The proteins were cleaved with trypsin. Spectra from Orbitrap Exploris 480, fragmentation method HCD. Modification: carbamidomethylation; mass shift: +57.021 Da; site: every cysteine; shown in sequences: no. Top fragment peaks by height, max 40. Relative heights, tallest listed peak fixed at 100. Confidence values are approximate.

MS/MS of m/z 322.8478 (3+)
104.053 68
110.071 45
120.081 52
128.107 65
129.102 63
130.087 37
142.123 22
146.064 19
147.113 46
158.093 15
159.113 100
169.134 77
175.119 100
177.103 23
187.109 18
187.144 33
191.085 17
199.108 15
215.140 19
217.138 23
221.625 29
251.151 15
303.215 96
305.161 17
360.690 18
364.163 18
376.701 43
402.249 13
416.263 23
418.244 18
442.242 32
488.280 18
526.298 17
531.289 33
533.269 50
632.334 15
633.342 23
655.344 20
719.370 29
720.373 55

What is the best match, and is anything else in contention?
1. ITPEHLEK (confidence 0.99)

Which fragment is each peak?
- 147.113: y1
- 526.298: y4
- 655.344: y5
- 376.701: y6 2+
- 215.140: b2
- 129.102: y1-H2O
- 130.087: y1-NH3
- 187.144: a2
- 110.071: H immonium

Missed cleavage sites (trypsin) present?
It has none.

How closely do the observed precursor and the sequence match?
The calculated m/z is 322.8467, so the error is +3.5 ppm.

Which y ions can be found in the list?
y1, y4, y5 and y6.